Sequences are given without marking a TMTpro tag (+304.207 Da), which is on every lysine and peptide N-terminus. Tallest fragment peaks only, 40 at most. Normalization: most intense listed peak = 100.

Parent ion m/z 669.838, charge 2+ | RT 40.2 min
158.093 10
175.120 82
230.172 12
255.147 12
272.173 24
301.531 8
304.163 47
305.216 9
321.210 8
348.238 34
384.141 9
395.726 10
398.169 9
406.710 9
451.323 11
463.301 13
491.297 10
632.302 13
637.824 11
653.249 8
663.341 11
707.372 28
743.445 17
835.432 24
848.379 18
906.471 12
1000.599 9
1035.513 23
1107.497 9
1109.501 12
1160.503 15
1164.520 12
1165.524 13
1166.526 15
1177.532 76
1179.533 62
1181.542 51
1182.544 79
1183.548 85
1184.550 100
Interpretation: WSEQAEER 99%
Formula: C51[13C]7H88N14[15N]2O20; Share of listed intensity explained: 28%; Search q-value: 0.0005; Protein match: Golgin subfamily A member 2 (Golga2, Q921M4); Location: 514-521; Organism: Mus musculus; Residues whose order the peaks leave open: S2-E3
Fragment matches:
- 175.120: y1
- 304.163: y2
- 707.372: b3
- 835.432: b4
- 1035.513: b6
- 848.379: y7
- 463.301: a1
- 632.302: y5
- 906.471: b5
- 158.093: y1-NH3
- 491.297: b1
- 305.216: intact tag

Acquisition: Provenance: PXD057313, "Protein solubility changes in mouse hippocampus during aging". The sample was obtained from Mus musculus. Sample conditions: run type: fraction series; material: hippocampus; fraction: 27. Proteolysis: trypsin. Instrument = Orbitrap Exploris 480; fragmentation = HCD.